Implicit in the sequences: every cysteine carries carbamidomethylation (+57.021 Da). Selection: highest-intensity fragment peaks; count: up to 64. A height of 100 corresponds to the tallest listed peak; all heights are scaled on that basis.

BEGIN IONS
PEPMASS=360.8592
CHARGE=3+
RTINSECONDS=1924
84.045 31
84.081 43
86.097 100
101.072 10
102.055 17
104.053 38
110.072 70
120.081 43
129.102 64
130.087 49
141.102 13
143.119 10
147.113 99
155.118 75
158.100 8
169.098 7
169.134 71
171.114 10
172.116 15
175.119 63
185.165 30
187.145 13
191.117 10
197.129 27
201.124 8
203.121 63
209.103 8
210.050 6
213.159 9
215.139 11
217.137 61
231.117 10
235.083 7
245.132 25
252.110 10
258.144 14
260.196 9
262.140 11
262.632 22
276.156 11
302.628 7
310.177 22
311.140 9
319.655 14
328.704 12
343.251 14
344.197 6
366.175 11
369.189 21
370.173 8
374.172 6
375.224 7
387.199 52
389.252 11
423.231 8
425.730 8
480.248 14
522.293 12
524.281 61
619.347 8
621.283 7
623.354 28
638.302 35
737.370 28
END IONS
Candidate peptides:
#1 VMIVNHPDR, confident
Precursor mass error: +1.1 ppm | Cleavages seen: 6 of 8 | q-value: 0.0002 | Protein match: Mitochondrial import inner membrane translocase subunit TIM14 (dnj-21, P91454) | Taxon: Caenorhabditis elegans | Precursor neutral mass: 1079.556 Da
Fragment annotation: {"L/I immonium": 86.10, "M immonium": 104.05, "H immonium": 110.07, "y1": 175.12, "a2": 203.12, "b2": 231.12, "y4^2+": 262.63, "y5-17^2+": 311.14, "y5^2+": 319.66, "b3": 344.20, "y6^2+": 369.19, "y3-17": 370.17, "y3": 387.20, "y7^2+": 425.73, "y5": 638.30, "y6": 737.37}

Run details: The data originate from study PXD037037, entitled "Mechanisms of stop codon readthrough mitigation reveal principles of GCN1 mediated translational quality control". Species in the dataset: Caenorhabditis elegans and Homo sapiens. The protein sample was treated with trypsin for digestion. Spectra were recorded on Q Exactive HF using HCD fragmentation.